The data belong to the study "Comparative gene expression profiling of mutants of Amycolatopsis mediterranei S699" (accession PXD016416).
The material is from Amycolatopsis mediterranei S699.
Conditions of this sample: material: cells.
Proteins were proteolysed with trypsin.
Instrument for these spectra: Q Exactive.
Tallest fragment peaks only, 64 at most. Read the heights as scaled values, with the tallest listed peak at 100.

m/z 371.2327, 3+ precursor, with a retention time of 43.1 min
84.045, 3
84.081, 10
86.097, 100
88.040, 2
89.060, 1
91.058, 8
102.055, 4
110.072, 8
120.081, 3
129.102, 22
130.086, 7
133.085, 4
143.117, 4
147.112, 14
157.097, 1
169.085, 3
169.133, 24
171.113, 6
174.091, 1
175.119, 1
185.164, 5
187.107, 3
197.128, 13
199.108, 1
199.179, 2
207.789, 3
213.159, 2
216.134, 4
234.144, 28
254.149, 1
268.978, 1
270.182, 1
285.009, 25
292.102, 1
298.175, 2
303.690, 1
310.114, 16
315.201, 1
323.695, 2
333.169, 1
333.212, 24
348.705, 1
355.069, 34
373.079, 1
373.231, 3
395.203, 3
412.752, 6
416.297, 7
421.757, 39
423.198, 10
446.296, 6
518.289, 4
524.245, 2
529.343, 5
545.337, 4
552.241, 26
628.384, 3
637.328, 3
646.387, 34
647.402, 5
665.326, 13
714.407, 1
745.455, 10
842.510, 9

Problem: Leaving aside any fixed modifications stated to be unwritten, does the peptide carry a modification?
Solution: No modifications to list.

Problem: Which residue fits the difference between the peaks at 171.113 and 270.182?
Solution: It works out to 99.069, which fits valine (V) (residue mass 99.068).

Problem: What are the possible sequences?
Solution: LGVPVTELRK - confident

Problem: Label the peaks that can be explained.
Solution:
- 84.05: imm. E-H2O
- 84.08: imm. K-NH3
- 86.10: imm. L/I
- 102.06: imm. E
- 129.10: y1-H2O
- 130.09: y1-NH3
- 143.12: a2
- 147.11: y1
- 157.10: int GV
- 169.13: int VP-CO
- 171.11: b2
- 197.13: int VP
- 254.15: int GVP
- 270.18: b3
- 298.18: int PVT
- 323.70: y5^2+
- 373.23: y6^2+
- 412.75: y7-H2O^2+
- 416.30: y3
- 421.76: y7^2+
- 545.34: y4
- 646.39: y5
- 745.46: y6
- 842.51: y7
Probable second peptide in the scan: DGHIELIVSK, charge 3, m/z 370.88; its peaks: y2 234.14, b3 310.11, y3 333.21, b4 423.20, y4 446.30, b5 552.24, b6 665.33